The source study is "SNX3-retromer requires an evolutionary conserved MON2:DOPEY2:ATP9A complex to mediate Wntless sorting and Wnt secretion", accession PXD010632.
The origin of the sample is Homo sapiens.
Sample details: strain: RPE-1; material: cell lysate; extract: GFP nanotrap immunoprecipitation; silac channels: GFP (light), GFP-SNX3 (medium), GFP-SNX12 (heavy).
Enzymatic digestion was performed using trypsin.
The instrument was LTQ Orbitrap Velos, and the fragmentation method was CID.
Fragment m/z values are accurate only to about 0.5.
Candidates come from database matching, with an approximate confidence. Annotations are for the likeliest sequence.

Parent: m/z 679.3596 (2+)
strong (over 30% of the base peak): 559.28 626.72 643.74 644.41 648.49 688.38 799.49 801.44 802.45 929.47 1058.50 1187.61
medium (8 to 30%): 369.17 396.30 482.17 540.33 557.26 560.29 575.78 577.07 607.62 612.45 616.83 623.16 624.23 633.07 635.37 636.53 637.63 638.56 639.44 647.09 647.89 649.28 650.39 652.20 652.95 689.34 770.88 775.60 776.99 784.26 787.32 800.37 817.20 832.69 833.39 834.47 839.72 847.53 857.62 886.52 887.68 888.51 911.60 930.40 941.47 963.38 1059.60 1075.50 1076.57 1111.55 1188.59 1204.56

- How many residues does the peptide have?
  The peptide has 11 residues.

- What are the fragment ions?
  {"396.30": "y3 +LQK[+8.0142]", "559.28": "y4 +Y", "688.38": "y5 +E", "801.44": "y6 +I", "929.47": "y7 +Q", "1058.50": "y8 +E", "1187.61": "y9 +E", "643.74": "y10²⁺ +V", "557.26": "b5", "799.49": "b7 +IE", "1075.50": "b9 +YL", "560.29": "y4 iso1", "689.34": "y5 iso1", "800.37": "b7 iso1", "802.45": "y6 iso1", "930.40": "y7 iso1", "1059.60": "y8 iso1", "1076.57": "b9 iso1", "1188.59": "y9 iso1"}

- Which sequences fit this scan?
  AVEEQIEYLQK[+8.0142]
Certainty: 0.99

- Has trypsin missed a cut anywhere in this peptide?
  Zero.

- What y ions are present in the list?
  y3, y4, y5, y6, y7, y8, y9 and y10.

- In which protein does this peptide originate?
  E3 ubiquitin-protein ligase BRE1A (RNF20, Q5VTR2), residues 706 to 716.